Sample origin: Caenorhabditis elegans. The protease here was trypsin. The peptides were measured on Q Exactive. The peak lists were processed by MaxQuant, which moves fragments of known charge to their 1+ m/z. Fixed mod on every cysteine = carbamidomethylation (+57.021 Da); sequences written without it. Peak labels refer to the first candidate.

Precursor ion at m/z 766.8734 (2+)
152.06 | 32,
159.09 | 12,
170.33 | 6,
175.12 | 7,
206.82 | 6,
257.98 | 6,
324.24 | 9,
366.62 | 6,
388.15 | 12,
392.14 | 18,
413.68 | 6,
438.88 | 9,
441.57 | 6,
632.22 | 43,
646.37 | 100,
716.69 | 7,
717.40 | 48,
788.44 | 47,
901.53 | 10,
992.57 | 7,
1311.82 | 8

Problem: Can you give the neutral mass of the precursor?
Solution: Result 1531.732 Da; calc: (m/z − 1.00728) × 2.

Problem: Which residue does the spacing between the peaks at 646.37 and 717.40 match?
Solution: The interval measures 71.03 and matches alanine (A), residue mass 71.04.

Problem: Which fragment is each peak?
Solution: [(175.12, "y1 +R"), (646.37, "y5"), (717.40, "y6 +A"), (788.44, "y7 +A"), (901.53, "y8 +L"), (388.15, "b3 +[Gln->pyro-Glu]-QEF"), (632.22, "b5 +ED")]

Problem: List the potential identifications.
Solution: {"[Gln->pyro-Glu]-QEFEDLAAPIFNR": 0.99}

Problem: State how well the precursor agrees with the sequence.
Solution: Computed m/z 766.8726, giving +1.0 ppm error.

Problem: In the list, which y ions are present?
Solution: y1, y5, y6, y7 and y8.